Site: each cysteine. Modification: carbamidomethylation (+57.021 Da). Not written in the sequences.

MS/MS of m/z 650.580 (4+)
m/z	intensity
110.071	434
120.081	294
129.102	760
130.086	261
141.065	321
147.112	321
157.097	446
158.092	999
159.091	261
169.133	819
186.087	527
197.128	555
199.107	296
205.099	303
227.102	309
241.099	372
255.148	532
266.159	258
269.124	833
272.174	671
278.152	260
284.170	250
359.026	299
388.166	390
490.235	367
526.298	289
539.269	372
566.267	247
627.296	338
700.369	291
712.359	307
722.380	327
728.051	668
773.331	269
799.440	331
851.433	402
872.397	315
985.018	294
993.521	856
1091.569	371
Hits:
  NATMPVTMLIRVKTSEDADELHK, probability 90%
Elemental formula: C110H187N31O37S2; Species: Homo sapiens; Residues the ladder does not order: N1-A2, T3-M4, P5-V6, T7-D17, A18-D19, E20-L21
Peak identities:
110.071	434	imm. H
120.081	294	?
129.102	760	y(1)-H2O+
130.086	261	y(1)-NH3+
141.065	321	?
147.112	321	y(1)+
157.097	446	?
158.092	999	a(2)+
159.091	261	?
169.133	819	?
186.087	527	b(2)+
197.128	555	?
199.107	296	?
205.099	303	?
227.102	309	?
241.099	372	?
255.148	532	?
266.159	258	y(2)-H2O+
269.124	833	b(3)-H2O+
272.174	671	?
278.152	260	?
284.170	250	y(2)+
359.026	299	?
388.166	390	?
490.235	367	?
526.298	289	y(4)+
539.269	372	?
566.267	247	?
627.296	338	?
700.369	291	?
712.359	307	y(6)+
722.380	327	?
728.051	668	y(19)+++
773.331	269	?
799.440	331	?
851.433	402	?
872.397	315	?
985.018	294	?
993.521	856	y(17)++
1091.569	371	y(19)++

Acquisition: Organism(s): Homo sapiens. Digestion of the proteins employed trypsin. MS/MS fragmentation: HCD.